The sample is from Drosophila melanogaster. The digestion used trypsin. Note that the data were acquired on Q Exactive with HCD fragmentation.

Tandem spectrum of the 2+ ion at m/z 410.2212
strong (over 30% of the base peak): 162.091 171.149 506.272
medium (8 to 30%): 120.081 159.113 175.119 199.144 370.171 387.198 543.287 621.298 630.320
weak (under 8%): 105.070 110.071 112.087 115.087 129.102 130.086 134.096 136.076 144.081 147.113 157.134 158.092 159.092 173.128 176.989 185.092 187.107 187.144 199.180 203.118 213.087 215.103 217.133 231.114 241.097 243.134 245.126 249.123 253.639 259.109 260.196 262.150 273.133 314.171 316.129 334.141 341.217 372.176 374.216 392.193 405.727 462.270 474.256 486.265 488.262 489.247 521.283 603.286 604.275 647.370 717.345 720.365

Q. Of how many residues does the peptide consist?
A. The peptide is 7 residues long.

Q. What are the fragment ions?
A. y4 (506.272), a2 (171.149), y1 (175.119), immonium F (120.081), y5 (621.298), b2 (199.144), y4-NH3 (489.247), y4^2+ (253.639), y2-NH3 (245.126), y6 (720.365), y4-H2O (488.262), y2 (262.150), internal DP (213.087), b3 (314.171), y1-NH3 (158.092), y5-NH3 (604.275), internal VD-CO (187.107), immonium R-NH3 (112.087), internal DP-CO (185.092), y3-NH3 (392.193), y5-H2O (603.286), internal VD (215.103)

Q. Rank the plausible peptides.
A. VVDPFSR
Confidence: 98%

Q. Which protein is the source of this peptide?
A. Small ribosomal subunit protein eS1 (RpS3A, P55830), residues 21 to 27.

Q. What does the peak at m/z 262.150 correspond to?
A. m/z 262.150, ion y2, the last 2 residues (SR), charge 1+.